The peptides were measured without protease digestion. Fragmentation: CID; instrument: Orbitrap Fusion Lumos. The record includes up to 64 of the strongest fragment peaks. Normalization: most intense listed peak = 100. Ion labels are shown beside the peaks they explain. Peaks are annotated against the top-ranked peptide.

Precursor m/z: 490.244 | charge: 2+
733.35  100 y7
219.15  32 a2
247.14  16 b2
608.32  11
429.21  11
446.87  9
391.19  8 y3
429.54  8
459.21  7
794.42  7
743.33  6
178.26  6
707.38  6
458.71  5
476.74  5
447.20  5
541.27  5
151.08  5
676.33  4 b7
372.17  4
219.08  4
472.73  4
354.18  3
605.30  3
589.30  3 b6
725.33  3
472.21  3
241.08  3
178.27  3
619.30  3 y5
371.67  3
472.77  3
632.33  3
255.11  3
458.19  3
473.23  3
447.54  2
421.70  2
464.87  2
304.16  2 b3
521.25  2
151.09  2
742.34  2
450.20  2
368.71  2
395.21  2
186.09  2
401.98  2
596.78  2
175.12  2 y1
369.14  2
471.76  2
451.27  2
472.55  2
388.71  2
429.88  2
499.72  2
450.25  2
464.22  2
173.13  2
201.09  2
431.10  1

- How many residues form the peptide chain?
  The peptide is 9 residues long.

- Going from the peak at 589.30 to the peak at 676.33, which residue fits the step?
  That is a gap of 87.03, so it matches serine (S) (residue mass 87.03).

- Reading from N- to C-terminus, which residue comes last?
  R, that is, arginine.

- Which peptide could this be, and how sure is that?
  FVGGEVSER, probability 0.99

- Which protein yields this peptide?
  Kelch-like protein 36 (KLHL36, Q8N4N3), residues 299 to 307.

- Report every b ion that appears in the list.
  b2, b3, b6 and b7.

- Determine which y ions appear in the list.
  y1, y3, y5 and y7.

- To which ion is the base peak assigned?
  m/z: 733.35 | Ion: y7 | Description: the last 7 residues (GGEVSER), charge 1+